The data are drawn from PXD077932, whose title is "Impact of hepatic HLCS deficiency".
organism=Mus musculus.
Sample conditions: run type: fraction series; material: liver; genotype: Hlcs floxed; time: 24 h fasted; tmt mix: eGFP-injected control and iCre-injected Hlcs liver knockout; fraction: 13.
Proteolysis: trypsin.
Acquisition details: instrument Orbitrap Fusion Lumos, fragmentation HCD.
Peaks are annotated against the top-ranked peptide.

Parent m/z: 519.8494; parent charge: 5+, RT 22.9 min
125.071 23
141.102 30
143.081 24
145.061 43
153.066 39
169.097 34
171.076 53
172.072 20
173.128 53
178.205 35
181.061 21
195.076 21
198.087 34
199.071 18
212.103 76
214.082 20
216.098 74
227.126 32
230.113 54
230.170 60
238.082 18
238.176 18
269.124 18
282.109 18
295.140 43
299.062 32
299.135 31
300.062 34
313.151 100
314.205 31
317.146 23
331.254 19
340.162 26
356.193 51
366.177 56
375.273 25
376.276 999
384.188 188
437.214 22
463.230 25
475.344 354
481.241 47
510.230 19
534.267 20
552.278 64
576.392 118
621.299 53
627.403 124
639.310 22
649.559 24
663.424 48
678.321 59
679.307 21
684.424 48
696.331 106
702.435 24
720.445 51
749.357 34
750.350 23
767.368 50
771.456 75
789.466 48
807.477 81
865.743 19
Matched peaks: y1+ +K(tmt) 376.276 | y2+ +V 475.344 | y2++ 238.176 | y3+ +T 576.392 | y4+ +S 663.424 | y5+ +G 720.445 | y6+ +S 807.477 | b2+ +AP 169.097 | b4+ +NT 384.188 | b5+ +P 481.241 | b6+ +A 552.278 | b7+ +S 639.310 | b8+ +G 696.331 | b9+ +A 767.368 | y5-H2O+ 702.435 | y6-H2O+ 789.466 | b4-H2O+ 366.177 | b5-H2O+ 463.230 | b6-H2O+ 534.267 | b7-H2O+ 621.299 | b8-H2O+ 678.321 | b8-NH3+ 679.307 | b9-H2O+ 749.357 | a2+ 141.102 | a4+ 356.193 | p++++ 649.559 | p+++ 865.743 | int SG 145.061 | int NG 172.072 | int NT-H2O 198.087 | int PN 212.103 | int NT 216.098 | int QT 230.113 | int PNT-H2O 295.140 | int SQT-H2O 299.135 | int PNT 313.151 | int SQT 317.146 | cleaved tag 230.170
Ranked matches:
#1 APNTPASGANGDGSM(ox)SQTQSGSTVK(tmt) - 0.99
Elemental formula: C100[13C]4H172N31[15N]O43S; Error: +1.0 ppm; Matched intensity: 79%; Bond coverage: 13 of 24; Taxon: Achromobacter lyticus; Precursor neutral mass: 2594.211 Da; Order taken from the database: A1-P2, N3-T4, N10-Q19